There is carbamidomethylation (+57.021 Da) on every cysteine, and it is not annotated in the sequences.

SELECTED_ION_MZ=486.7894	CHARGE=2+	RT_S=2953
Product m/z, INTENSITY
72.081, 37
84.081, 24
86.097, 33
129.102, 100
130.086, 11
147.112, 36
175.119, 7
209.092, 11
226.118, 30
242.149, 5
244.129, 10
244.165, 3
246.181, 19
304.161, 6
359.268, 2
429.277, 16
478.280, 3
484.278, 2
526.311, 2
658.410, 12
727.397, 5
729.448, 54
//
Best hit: DKAEAVLVK
Reliability: 99%
PTMs: none
Calculated monoisotopic mass: 971.5651 Da
Precursor mass error: -0.9 ppm
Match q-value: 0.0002
Protein match: Exported protein (PP_5382, Q88C01)
Location: 37-45
Observed mass: 971.564 Da
Order not shown by the fragments: E4-V6
Identified fragments: imm(V) 72.081; imm(K-NH3) 84.081; imm(L/I) 86.097; y1-H2O 129.102; y1-NH3 130.086; y1 147.112; b2-H2O 226.118; b2 244.129; y2 246.181; y3 359.268; y8^2 429.277; parent-NH3^2 478.280; y6 658.410; b7 727.397; y7 729.448

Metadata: The sample originates from Pseudomonas putida KT2440. Sample conditions: strain: PaW85 (KT2440 isogenic); material: whole cells; genotype: wild type; medium: M9 glucose + casamino acids; time: mid-log phase. Cleavage enzyme: trypsin. Which instrument? LTQ Orbitrap XL.